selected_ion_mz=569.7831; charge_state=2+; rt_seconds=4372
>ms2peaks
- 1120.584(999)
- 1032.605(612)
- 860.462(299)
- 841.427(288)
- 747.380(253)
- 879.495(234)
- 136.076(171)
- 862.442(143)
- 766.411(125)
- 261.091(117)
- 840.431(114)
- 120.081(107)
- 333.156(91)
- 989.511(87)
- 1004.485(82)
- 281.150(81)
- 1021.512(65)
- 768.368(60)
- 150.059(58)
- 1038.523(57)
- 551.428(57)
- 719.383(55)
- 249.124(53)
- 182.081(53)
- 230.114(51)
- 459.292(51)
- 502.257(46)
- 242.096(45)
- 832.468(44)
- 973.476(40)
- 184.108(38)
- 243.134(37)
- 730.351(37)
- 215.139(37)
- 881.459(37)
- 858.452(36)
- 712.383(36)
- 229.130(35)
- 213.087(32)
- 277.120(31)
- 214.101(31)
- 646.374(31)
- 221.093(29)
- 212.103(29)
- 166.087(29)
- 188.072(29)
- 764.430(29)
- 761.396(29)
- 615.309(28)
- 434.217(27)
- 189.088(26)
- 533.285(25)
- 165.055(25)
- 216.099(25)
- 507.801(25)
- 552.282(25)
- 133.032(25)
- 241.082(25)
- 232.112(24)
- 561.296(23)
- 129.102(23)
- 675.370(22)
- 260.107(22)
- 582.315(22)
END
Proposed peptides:
1) FETDIVQRM: 85%
Theoretical neutral mass: 1137.5488 Da
Precursor mass error: +2.5 ppm
Protein: A-kinase anchor protein 9 (AKAP9, Q99996)
Location: 414-422
Residues the ladder does not order: F1-E2, Q7-R8
Peak labels: 862.442 is y7, 120.081 is imm F, 989.511 is b8, 150.059 is y1, 249.124 is a2, 973.476 is y8-H2O, 277.120 is b2, 646.374 is y5, 761.396 is y6, 434.217 is y3, 533.285 is y4

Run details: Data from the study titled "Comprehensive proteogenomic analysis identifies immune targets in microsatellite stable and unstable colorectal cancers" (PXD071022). The sample was prepared from Homo sapiens. Experimental condition: material: primary tumor tissue (colon); clinical group: colorectal signet ring cell carcinoma; extract: HLA class I peptides (W6/32 immunoprecipitation). These peptides were analyzed without prior protease digestion. The spectra were recorded on Orbitrap Ascend.